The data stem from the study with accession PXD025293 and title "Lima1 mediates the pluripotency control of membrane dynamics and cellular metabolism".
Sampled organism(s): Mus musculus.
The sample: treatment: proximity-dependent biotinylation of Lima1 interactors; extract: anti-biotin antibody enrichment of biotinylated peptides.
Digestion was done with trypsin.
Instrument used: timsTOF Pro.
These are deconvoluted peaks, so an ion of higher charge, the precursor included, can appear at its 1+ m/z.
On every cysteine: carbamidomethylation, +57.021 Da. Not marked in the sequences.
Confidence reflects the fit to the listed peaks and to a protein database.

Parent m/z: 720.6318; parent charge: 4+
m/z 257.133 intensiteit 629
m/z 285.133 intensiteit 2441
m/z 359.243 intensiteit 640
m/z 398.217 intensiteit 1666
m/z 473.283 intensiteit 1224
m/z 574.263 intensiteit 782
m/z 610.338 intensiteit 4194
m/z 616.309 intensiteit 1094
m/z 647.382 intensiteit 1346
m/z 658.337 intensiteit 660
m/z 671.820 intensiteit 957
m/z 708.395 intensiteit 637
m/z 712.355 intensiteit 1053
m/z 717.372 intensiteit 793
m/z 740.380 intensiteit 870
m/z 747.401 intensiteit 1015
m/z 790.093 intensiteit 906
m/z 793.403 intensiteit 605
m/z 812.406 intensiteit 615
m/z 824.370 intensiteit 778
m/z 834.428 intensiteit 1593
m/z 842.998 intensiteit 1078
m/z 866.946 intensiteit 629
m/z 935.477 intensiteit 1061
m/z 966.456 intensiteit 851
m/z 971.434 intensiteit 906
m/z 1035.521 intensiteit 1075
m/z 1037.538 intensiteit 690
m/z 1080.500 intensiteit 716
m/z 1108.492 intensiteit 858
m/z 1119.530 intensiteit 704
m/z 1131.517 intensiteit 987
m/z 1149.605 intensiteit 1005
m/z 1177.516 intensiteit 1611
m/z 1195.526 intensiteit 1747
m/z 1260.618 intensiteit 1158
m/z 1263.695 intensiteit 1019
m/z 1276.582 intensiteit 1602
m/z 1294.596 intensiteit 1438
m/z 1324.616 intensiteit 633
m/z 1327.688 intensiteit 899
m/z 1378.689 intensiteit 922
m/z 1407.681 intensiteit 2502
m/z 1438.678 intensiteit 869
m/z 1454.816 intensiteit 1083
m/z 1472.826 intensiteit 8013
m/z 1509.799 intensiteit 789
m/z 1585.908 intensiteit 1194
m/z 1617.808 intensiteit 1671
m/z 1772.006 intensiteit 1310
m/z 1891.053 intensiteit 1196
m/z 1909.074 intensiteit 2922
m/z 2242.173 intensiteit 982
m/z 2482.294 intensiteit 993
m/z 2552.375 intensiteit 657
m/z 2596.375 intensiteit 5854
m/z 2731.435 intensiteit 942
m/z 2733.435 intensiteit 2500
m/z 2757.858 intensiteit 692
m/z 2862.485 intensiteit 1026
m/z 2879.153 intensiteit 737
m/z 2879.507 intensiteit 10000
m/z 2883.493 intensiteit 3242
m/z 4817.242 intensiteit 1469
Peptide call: FHLNDLACHSVLPLLLTTSHHNALR
Match confidence: high
Other candidates: none in contention
PTMs: only the fixed ones | Monoisotopic mass: 2878.5025 Da | Mass error: -1.5 ppm | Cleavages seen: 17 of 24 | Source protein: DmX-like protein 1 (Dmxl1, Q6PNC0) | Protein positions: 636-660 | Taxon: Mus musculus
Fragment ions: 359.243: y3, 473.283: y4, 610.338: y5, 747.401: y6, 834.428: y7, 935.477: y8, 1149.605: y10, 1472.826: y13, 1585.908: y14, 842.998: y15++, 1772.006: y16, 1909.074: y17, 790.093: y21+++, 2482.294: y22, 285.133: b2, 398.217: b3, 740.380: b6, 971.434: b8, 1108.492: b9, 1195.526: b10, 1294.596: b11, 1407.681: b12, 1617.808: b14, 1454.816: y13-H2O, 1891.053: y17-H2O, 793.403: b7-H2O, 1177.516: b10-H2O, 1276.582: b11-H2O, 1080.500: a9, 2879.507: precursor